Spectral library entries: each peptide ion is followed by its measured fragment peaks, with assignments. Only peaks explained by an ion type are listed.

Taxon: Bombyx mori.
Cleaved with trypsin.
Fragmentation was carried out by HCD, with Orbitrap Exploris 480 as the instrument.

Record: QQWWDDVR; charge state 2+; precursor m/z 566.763
159.092,86% [Imm-W];175.119,49% [y(1)+];239.115,25% [b(2)-H2O+];240.100,16% [b(2)-NH3+];274.188,100% [y(2)+]
389.216,15% [y(3)+];504.243,35% [y(4)+];690.323,45% [y(5)+];876.403,49% [y(6)+]
ID confidence: 99%

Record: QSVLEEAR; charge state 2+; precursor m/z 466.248
101.071,30% [a(1)+];102.055,13% [Imm-E];112.086,11% [Imm-R-NH3];158.093,18% [y(1)-NH3+];175.120,96% [y(1)+]
198.088,39% [b(2)-H2O+];216.098,13% [b(2)+];246.157,52% [y(2)+];297.157,17% [b(3)-H2O+];375.199,39% [y(3)+]
457.242,64% [parent-H2O++];486.227,13% [y(4)-H2O+];504.242,84% [y(4)+];617.327,100% [y(5)+];716.395,55% [y(6)+]
803.427,29% [y(7)+]
ID confidence: 99%

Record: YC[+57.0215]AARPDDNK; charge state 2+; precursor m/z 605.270
129.102,55% [y(1)-H2O+];130.087,17% [y(1)-NH3+];136.076,100% [Imm-Y];147.113,32% [y(1)+];244.131,10% [y(2)-NH3+]
261.156,43% [y(2)+];324.102,21% [b(2)+];523.740,18% [y(9)++];588.271,15% [y(5)+];622.277,11% [b(5)+]
815.402,12% [y(7)+];834.360,16% [b(7)+];869.412,22% [y(8)-NH3+];886.441,51% [y(8)+];949.385,55% [b(8)+]
1029.449,13% [y(9)-NH3+];1046.472,22% [y(9)+];1063.430,15% [b(9)+]
ID confidence: 99%